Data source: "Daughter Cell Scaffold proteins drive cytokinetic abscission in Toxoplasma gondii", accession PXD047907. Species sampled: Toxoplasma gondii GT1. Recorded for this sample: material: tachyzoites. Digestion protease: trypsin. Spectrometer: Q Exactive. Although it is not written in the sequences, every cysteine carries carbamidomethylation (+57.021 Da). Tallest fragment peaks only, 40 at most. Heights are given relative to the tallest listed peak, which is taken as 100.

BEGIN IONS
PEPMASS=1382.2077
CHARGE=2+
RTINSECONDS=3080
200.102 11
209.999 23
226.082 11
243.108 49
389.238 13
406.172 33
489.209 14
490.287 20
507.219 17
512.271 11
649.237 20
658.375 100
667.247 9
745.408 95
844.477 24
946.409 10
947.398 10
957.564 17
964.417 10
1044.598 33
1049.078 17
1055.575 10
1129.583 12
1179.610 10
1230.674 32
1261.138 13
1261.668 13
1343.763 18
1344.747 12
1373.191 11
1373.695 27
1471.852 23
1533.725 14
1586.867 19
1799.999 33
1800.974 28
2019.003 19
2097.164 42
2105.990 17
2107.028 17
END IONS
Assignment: NQYTCPTVNVDKLWSLVSPATLEK 99%
Elemental formula: C123H195N31O39S | Theoretical neutral mass: 2762.3949 Da | Backbone bonds with an ion: 16 of 23 | Organism: Toxoplasma gondii
Peak assignments:
b2-NH3: 226.08
b2: 243.11
y3: 389.24
b3: 406.17
b4-H2O: 489.21
y4: 490.29
b4: 507.22
internal PATLE: 512.27
b5-H2O: 649.24
y6: 658.38
b5: 667.25
y7: 745.41
y8: 844.48
b8-H2O: 946.41
b8-NH3: 947.40
y9: 957.56
b8: 964.42
y10: 1044.60
y19²⁺: 1049.08
y21²⁺: 1179.61
y11: 1230.67
y22²⁺: 1261.14
y12: 1343.76
p-H2O²⁺: 1373.19
p-NH3²⁺: 1373.70
y13: 1471.85
b13: 1533.73
y14: 1586.87
y16: 1800.00
b17: 2019.00
y19: 2097.16